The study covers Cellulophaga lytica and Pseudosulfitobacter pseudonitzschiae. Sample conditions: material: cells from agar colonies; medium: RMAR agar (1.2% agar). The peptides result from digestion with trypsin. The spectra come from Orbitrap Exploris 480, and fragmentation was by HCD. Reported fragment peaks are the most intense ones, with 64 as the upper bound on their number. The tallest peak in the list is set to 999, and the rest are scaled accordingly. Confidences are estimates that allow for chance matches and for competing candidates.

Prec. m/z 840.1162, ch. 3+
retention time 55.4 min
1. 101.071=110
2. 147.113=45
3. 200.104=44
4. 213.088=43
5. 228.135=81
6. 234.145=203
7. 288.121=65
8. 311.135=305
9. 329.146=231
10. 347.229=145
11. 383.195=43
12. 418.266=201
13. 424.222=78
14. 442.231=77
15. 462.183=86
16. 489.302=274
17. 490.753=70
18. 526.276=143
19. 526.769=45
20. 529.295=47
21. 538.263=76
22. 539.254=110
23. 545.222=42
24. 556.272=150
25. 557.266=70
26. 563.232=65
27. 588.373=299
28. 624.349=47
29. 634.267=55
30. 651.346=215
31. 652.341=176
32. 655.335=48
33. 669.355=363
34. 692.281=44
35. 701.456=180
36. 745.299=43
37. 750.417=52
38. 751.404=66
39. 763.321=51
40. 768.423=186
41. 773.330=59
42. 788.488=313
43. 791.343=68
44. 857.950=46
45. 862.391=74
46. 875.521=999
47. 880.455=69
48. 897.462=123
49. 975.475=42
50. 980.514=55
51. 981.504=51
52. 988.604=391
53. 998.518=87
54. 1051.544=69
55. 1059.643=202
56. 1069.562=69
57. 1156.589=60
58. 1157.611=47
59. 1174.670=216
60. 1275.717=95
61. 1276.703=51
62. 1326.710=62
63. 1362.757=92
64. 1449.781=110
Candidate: EAQLNIVETASSTDALSSLVAALSK (99%)
Modified residues: none; Formula: C107H184N28O41; Calculated monoisotopic mass: 2517.3174 Da; Error: +3.7 ppm; Explained intensity: 78%; Source protein: Beta-Ig-H3/fasciclin (Celly_0457, F0R9H0); Position in protein: 31-55; Precursor neutral mass: 2517.327 Da
Peak assignments: 101.071 imm Q, 147.113 y1+, 200.104 internal AQ, 228.135 internal LN, 234.145 y2+, 288.121 internal TDA, 311.135 b3-H2O+, 329.146 b3+, 347.229 y3+, 418.266 y4+, 424.222 b4-H2O+, 442.231 b4+, 489.302 y5+, 538.263 b5-H2O+, 556.272 b5+, 588.373 y6+, 651.346 b6-H2O+, 669.355 b6+, 701.456 y7+, 750.417 b7-H2O+, 751.404 b7-NH3+, 768.423 b7+, 788.488 y8+, 875.521 y9+, 897.462 b8+, 980.514 b9-H2O+, 988.604 y10+, 998.518 b9+, 1051.544 b10-H2O+, 1059.643 y11+, 1069.562 b10+, 1156.589 b11+, 1174.670 y12+, 1275.717 y13+, 1362.757 y14+, 1449.781 y15+